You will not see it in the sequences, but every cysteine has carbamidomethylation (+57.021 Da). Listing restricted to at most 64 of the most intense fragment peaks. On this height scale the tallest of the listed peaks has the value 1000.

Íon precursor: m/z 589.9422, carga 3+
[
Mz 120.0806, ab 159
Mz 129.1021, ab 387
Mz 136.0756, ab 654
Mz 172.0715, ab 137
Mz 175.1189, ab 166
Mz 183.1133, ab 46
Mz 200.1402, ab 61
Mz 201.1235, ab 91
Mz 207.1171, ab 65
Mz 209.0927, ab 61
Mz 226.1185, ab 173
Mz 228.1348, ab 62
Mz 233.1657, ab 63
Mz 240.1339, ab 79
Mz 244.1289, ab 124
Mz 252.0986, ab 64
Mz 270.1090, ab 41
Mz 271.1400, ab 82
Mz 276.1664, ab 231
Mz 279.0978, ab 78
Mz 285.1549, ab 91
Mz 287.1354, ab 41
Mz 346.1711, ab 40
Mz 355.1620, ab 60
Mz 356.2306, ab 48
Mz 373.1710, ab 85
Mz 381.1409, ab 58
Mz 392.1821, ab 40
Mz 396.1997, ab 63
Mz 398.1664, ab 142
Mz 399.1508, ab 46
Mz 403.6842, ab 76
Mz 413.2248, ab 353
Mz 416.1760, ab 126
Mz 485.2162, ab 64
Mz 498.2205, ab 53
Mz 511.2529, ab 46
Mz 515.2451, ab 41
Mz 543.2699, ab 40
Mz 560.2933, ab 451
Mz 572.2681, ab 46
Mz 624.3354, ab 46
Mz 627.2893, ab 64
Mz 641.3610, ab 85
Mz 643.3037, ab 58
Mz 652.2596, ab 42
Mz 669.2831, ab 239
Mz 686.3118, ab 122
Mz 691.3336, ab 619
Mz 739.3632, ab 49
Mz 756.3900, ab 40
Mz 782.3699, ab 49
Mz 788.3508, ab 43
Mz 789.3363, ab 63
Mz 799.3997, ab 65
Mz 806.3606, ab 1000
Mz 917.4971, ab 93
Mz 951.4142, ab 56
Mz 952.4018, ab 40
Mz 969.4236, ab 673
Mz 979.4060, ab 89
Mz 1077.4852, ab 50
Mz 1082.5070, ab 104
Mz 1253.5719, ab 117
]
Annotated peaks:
  806.3606 y6
  969.4236 y7
  136.0756 imm Y
  691.3336 y5
  560.2933 y4
  413.2248 y3
  669.2831 b6-NH3
  276.1664 y2
  175.1189 y1
  120.0806 imm F
  398.1664 b3-H2O
  172.0715 int(GN)
  416.1760 b3
  686.3118 b6
  1253.5719 y10
  1082.5070 y8
  285.1549 int(GNL)
  271.1400 int(VGN)
  279.0978 int(YD)
  403.6842 y6++
  799.3997 b7
  207.1171 y3++
  627.2893 y10++
  485.2162 y7++
  789.3363 y6-NH3
  396.1997 y3-NH3
  228.1348 int(NL)
  200.1402 int(NL-CO)
  951.4142 y7-H2O
  498.2205 b4-NH3
  1077.4852 b9
  782.3699 b7-NH3
  572.2681 b5
  399.1508 b3-NH3
  788.3508 y6-H2O
  270.1090 b2-NH3
  287.1354 b2
  515.2451 b4
  543.2699 y4-NH3
  346.1711 y5++
  392.1821 int(LYD)
  952.4018 y7-NH3
Top hit: (carb)-DKEVGNLYDMFHTR
Reliability: 99%
Formula: C76H114N22O25S
Calculated monoisotopic mass: 1766.8046 Da
Explained intensity: 78%
Backbone bonds with an ion: 12 of 13
Order not shown by the fragments: D1-K2

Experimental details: The biological source of the sample is Homo sapiens. Recorded for this sample: clinical group: histologically normal; time: adult; material: natural killer cells; extract: basic reversed-phase peptide fractionation; method: basic reversed-phase fractionation, LTQ Orbitrap Elite; fraction: 01. Enzyme: trypsin. For these spectra the fragmentation method was HCD.